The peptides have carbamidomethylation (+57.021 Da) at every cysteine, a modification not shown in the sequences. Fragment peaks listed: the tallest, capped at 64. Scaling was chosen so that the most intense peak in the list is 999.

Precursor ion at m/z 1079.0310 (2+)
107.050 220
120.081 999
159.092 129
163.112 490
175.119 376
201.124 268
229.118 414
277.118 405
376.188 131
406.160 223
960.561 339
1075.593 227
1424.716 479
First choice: DLFEEVGEYDFQNALIVR 90%
Elemental formula: C98H145N23O32 | Precursor mass error: +2.2 ppm | Backbone bonds with an ion: 6 of 17 | Organism: Equus caballus
Identified fragments:
107.050 220 n/a
120.081 999 imm F
159.092 129 n/a
163.112 490 n/a
175.119 376 y1
201.124 268 a2
229.118 414 b2
277.118 405 int FE
376.188 131 b3
406.160 223 int FEE
960.561 339 y8
1075.593 227 y9
1424.716 479 y12

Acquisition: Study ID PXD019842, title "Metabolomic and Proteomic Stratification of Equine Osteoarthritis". The sample material stems from Equus caballus. Experimental condition: material: synovial fluid; extract: native (no depletion). Proteins were cut into peptides with trypsin. Data acquired on Q Exactive.